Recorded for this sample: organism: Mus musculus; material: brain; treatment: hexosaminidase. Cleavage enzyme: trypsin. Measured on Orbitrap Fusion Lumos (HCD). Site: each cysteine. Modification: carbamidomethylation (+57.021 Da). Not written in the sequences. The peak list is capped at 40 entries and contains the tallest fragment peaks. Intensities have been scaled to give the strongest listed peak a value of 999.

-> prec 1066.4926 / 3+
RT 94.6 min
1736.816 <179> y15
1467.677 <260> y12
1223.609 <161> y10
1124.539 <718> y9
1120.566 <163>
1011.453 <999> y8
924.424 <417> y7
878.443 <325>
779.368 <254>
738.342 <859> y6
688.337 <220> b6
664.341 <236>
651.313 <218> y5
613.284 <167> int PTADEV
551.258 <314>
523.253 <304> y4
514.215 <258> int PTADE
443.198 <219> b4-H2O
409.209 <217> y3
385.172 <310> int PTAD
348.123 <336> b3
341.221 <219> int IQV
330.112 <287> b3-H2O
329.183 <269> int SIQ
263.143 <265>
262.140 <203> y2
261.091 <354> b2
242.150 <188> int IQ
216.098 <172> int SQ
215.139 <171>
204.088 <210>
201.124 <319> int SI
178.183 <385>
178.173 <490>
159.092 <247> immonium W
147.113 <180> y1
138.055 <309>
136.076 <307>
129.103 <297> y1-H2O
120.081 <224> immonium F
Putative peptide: MESIQVLEECQNPTADEVLSWSQNFDK (prob. 0.99)
Modified residues: only the fixed ones; Formula: C136H209N35O50S2; Theoretical neutral mass: 3196.4329 Da; Explained intensity: 72%; From protein: Regulator of G-protein signaling 17 (Rgs17, Q9QZB0); Residues: 61-87; Neutral mass: 3196.456 Da; Order not shown by the fragments: M1-E2, I4-V6, L7-N12, P13-A15, D16-E17